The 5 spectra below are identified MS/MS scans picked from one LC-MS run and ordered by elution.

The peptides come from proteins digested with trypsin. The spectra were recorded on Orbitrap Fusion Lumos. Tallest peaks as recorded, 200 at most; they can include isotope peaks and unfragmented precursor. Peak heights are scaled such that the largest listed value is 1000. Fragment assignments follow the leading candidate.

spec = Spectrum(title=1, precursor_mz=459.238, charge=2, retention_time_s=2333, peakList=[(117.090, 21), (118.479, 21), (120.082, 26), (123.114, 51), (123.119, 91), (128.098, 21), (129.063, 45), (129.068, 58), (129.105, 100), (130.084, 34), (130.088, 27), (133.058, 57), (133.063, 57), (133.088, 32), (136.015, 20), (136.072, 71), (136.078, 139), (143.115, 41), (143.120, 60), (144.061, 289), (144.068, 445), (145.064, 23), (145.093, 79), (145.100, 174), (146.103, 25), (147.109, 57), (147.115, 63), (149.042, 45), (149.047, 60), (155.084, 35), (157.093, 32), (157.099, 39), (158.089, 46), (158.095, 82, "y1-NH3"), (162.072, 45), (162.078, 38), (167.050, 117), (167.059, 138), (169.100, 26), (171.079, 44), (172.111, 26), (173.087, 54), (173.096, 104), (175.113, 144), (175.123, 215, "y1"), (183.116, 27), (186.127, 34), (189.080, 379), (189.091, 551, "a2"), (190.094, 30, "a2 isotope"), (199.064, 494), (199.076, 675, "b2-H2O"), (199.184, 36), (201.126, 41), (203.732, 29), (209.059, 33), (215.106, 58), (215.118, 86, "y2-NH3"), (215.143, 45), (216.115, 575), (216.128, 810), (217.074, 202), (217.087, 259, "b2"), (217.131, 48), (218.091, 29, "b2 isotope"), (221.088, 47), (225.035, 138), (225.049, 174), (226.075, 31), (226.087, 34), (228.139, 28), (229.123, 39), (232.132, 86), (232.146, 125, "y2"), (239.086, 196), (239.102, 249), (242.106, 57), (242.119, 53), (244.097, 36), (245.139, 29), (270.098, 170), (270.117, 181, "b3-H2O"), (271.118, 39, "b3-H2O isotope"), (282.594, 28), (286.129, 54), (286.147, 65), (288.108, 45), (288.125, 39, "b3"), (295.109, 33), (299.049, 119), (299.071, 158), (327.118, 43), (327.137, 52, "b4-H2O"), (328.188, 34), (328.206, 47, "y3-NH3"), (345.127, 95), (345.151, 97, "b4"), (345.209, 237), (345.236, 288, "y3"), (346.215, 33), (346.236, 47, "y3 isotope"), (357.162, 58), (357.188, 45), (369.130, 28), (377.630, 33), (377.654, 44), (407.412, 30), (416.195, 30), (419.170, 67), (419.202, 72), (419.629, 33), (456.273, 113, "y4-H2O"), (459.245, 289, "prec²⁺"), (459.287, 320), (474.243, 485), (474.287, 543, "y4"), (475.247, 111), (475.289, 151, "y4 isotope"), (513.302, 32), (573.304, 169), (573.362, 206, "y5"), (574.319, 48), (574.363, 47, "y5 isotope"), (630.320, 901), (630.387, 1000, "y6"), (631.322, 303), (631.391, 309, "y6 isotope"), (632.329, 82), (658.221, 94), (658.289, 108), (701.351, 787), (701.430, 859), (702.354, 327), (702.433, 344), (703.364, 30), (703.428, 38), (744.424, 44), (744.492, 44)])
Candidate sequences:
1. DTAGVEIGR	99%
Elemental formula: C37H64N12O15

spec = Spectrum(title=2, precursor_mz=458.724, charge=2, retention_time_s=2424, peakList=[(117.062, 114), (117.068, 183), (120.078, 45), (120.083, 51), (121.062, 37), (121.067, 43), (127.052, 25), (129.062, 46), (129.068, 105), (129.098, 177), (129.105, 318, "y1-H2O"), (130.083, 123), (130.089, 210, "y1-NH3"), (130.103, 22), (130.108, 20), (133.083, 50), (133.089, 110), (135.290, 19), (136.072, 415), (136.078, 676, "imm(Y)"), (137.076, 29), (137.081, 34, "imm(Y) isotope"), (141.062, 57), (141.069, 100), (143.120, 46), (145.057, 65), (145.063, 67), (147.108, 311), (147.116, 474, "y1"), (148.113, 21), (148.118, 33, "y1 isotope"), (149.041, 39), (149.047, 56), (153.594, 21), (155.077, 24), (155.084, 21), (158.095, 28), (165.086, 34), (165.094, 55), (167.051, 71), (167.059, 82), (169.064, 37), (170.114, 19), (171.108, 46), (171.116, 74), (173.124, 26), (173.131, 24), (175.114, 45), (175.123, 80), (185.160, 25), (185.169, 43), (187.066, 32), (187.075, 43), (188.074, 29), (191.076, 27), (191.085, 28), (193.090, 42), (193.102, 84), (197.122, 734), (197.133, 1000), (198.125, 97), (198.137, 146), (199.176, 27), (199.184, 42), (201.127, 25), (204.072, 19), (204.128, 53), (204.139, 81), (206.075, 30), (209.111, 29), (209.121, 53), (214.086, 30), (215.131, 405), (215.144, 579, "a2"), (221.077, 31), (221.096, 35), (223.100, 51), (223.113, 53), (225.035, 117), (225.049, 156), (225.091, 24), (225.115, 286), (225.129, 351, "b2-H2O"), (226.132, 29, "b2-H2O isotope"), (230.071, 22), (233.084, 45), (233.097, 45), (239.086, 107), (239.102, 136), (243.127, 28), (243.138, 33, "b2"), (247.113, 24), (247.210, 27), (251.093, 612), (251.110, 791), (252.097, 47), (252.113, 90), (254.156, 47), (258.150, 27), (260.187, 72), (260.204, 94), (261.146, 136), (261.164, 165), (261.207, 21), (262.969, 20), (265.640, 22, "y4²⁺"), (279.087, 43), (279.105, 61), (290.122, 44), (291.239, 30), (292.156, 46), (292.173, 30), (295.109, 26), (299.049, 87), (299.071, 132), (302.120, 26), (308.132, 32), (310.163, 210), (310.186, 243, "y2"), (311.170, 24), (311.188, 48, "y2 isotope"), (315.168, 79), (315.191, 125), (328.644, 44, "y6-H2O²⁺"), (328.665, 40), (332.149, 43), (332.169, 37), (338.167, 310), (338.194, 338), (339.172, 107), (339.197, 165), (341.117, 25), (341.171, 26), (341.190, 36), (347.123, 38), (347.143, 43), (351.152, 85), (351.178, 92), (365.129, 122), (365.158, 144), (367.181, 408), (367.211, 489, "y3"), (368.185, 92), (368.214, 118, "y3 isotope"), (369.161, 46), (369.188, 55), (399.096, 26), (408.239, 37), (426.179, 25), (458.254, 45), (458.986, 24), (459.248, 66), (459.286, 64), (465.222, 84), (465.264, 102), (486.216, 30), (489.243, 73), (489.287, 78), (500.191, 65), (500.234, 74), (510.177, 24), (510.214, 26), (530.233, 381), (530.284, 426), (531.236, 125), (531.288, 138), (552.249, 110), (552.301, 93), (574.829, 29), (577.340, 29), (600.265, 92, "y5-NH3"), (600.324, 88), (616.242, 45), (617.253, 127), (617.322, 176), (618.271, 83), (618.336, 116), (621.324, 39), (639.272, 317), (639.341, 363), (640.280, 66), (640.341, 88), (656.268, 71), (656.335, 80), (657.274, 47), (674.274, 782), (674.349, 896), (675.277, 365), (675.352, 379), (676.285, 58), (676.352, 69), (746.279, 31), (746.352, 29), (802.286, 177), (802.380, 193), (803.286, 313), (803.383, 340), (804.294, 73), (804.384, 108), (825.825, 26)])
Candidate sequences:
1. ELGSYGYK	90%
Elemental formula: C42H61N9O14

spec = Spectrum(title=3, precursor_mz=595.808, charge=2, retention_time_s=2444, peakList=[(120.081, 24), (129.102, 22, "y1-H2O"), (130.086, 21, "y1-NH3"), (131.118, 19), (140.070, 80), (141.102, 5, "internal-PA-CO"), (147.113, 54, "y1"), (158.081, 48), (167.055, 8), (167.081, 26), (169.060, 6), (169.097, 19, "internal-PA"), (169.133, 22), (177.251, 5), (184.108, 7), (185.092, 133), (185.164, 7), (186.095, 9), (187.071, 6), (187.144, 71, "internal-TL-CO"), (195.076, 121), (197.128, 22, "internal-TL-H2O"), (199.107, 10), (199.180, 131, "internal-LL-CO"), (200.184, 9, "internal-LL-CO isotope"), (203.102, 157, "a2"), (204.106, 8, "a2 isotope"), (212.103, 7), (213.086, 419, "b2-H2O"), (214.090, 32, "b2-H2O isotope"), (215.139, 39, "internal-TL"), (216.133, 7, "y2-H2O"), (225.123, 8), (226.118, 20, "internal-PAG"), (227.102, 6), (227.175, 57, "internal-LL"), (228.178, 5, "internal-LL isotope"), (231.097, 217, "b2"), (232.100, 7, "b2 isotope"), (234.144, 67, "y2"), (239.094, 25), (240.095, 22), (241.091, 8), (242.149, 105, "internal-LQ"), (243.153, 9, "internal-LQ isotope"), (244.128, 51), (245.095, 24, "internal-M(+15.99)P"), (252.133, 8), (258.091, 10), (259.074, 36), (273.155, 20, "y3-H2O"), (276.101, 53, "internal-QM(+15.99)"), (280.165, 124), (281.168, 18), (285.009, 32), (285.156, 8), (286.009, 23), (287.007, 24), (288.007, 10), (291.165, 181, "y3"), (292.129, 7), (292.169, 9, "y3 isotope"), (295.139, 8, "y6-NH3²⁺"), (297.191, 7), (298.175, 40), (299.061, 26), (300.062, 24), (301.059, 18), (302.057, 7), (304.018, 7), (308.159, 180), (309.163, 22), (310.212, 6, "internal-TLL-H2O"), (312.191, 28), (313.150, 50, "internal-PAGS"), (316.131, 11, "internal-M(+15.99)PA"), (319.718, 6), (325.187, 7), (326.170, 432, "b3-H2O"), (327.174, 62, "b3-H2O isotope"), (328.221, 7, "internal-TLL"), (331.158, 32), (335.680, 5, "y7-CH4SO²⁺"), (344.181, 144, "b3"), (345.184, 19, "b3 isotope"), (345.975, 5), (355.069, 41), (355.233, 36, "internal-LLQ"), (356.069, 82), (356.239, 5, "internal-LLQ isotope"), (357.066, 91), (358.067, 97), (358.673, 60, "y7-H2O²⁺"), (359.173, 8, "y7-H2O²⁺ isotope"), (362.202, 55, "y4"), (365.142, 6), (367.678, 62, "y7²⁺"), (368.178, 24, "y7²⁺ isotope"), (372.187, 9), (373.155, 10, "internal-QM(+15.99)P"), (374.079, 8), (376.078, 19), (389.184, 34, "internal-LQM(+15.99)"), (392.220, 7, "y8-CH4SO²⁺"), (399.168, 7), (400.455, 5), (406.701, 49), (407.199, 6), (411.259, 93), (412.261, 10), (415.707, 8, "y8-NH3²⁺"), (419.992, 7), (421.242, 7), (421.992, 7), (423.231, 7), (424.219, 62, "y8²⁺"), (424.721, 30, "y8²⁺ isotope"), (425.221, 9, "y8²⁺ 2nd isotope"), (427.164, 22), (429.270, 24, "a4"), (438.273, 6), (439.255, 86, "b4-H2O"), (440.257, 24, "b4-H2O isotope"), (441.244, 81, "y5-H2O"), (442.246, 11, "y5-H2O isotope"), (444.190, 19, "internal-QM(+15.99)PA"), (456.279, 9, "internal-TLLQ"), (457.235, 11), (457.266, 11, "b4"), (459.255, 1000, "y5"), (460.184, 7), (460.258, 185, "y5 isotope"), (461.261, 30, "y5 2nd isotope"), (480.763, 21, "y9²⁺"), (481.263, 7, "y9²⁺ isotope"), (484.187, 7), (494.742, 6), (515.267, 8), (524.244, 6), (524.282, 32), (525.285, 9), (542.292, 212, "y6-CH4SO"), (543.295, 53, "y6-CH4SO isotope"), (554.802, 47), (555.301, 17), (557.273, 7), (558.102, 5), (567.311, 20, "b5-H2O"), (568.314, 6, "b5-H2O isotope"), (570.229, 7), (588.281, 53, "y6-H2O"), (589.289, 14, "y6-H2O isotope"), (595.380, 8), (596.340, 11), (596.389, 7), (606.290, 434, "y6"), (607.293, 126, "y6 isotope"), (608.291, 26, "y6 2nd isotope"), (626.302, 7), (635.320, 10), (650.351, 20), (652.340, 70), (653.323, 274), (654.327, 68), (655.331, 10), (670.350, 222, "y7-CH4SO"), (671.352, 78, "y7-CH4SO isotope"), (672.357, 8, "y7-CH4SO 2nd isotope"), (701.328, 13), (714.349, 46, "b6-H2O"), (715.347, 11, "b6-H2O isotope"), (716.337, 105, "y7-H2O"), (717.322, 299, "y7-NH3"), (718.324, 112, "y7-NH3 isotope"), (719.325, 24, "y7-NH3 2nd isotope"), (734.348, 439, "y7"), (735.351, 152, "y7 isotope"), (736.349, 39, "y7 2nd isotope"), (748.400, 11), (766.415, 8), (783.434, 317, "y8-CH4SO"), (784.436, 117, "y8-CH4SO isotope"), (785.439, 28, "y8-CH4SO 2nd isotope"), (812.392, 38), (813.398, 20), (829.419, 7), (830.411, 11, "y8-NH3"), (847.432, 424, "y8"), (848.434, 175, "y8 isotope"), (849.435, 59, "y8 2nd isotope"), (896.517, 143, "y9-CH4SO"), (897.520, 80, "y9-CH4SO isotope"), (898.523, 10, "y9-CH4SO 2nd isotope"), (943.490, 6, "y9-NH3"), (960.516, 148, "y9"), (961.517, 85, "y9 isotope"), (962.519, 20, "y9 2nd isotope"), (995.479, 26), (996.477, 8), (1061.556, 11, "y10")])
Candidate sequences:
1. ETLLQM(+15.99)PAGSK	99%
Elemental formula: C50H87N13O18S

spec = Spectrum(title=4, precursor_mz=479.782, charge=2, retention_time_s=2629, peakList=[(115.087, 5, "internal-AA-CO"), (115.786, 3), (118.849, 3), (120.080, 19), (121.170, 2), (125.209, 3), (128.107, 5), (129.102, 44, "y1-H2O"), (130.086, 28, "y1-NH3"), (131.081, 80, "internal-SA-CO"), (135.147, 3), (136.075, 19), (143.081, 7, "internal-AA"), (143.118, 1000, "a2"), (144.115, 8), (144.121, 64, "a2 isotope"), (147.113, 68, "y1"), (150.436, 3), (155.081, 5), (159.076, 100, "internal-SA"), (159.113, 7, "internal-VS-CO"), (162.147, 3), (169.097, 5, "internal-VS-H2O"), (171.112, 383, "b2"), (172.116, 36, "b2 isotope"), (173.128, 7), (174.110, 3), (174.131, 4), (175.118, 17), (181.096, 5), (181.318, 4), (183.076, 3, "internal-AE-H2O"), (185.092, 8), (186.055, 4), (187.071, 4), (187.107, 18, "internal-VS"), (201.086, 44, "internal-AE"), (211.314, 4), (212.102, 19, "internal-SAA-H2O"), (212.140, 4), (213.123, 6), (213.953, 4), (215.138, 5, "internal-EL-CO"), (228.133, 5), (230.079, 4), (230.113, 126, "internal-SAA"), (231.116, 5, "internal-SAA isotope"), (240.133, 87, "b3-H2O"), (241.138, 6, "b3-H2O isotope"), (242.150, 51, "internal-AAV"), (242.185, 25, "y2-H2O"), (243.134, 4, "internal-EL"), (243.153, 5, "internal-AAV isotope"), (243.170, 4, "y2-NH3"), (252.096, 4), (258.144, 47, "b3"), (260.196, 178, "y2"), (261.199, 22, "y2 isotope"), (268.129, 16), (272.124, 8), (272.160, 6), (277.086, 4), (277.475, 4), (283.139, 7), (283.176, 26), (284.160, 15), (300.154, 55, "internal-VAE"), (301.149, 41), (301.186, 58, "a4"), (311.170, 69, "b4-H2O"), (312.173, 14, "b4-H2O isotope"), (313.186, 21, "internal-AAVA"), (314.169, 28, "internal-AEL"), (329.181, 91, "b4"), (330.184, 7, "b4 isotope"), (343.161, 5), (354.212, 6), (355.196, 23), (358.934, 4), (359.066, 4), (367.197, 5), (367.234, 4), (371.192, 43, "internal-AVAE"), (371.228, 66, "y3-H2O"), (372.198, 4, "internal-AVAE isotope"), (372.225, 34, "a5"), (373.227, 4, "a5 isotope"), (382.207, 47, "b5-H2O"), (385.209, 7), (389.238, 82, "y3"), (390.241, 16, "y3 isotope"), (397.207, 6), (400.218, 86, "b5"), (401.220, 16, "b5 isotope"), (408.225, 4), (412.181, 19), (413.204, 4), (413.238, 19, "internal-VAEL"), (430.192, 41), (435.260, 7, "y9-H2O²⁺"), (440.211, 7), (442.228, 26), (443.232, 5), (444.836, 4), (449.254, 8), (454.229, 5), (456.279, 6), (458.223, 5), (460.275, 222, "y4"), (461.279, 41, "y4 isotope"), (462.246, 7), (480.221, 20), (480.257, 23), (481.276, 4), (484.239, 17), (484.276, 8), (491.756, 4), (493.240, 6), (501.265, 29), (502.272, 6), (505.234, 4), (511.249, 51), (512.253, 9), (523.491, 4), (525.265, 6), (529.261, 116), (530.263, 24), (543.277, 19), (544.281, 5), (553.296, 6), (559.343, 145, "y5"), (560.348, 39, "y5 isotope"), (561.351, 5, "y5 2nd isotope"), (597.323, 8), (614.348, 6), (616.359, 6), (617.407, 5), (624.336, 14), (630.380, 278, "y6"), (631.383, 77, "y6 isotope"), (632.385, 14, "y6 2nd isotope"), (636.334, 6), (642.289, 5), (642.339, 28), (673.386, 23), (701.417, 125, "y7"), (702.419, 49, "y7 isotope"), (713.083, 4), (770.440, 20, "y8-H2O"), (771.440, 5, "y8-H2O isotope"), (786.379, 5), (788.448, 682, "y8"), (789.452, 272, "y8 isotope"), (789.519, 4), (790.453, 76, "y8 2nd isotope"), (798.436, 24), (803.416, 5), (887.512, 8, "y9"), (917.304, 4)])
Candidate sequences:
1. AVSAAVAELK	99%
Elemental formula: C42H75N11O14

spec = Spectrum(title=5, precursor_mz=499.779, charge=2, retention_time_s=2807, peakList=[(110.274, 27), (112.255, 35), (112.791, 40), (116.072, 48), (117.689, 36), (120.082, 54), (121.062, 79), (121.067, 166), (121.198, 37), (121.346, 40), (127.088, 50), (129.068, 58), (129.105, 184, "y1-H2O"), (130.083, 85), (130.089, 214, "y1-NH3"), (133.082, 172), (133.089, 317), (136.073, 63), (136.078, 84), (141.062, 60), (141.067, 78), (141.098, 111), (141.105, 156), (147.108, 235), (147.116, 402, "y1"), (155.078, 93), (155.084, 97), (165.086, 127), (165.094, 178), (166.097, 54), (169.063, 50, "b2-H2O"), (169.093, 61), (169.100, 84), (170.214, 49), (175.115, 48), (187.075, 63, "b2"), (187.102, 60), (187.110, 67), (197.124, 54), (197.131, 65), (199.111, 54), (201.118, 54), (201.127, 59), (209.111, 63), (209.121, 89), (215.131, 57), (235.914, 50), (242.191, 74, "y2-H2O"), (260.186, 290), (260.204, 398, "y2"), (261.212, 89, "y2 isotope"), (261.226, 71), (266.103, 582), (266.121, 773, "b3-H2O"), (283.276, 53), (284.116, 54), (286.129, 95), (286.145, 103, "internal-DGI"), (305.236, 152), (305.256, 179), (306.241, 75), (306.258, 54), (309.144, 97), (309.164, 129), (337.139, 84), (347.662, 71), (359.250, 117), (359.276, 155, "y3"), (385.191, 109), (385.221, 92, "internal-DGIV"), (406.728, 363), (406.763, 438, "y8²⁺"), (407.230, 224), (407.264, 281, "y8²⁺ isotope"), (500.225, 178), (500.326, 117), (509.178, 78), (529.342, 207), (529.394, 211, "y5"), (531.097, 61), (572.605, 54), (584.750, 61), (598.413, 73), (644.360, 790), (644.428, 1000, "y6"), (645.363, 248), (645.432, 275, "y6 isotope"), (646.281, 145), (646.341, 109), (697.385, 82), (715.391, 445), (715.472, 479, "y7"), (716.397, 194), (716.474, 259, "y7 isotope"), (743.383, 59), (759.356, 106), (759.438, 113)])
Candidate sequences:
1. EGPADGIVLK	99%
Elemental formula: C44H75N11O15